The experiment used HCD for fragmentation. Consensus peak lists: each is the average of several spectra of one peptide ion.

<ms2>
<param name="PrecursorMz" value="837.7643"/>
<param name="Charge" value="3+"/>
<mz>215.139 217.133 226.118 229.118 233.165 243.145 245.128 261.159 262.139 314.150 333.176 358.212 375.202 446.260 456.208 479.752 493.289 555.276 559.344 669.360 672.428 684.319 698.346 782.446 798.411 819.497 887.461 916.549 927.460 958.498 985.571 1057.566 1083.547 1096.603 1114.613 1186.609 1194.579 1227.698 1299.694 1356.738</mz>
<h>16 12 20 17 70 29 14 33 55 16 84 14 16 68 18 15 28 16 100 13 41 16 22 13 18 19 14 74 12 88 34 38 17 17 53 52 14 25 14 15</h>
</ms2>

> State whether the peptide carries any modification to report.
Yes - phosphorylation on S14.

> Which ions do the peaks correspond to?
[(217.133, "internal PF-CO"), (229.118, "internal VE"), (233.165, "a2"), (243.145, "internal NK"), (245.128, "internal PF"), (261.159, "b2"), (262.139, "y2"), (333.176, "y3"), (358.212, "internal PFI"), (375.202, "b3"), (446.260, "y4"), (456.208, "internal PETGA"), (479.752, "b9^2+"), (493.289, "y9-H3PO4^2+"), (555.276, "internal PETGAV"), (559.344, "y5"), (672.428, "y6"), (819.497, "y7"), (887.461, "b8"), (916.549, "y8"), (958.498, "b9"), (985.571, "y9-H3PO4"), (1057.566, "b10"), (1083.547, "y9"), (1114.613, "y10-H3PO4"), (1186.609, "b11"), (1194.579, "y10-H2O"), (1227.698, "y11-H3PO4"), (1299.694, "b12"), (1356.738, "y12-H3PO4")]

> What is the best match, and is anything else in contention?
FINKPETGAVELES[+79.9663]PFILLADK
Estimated probability: 0.99

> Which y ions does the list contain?
y2, y3, y4, y5, y6, y7, y8 and y9.

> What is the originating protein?
Chaperonin GroEL (groEL, P0A6F5), residues 204 to 225.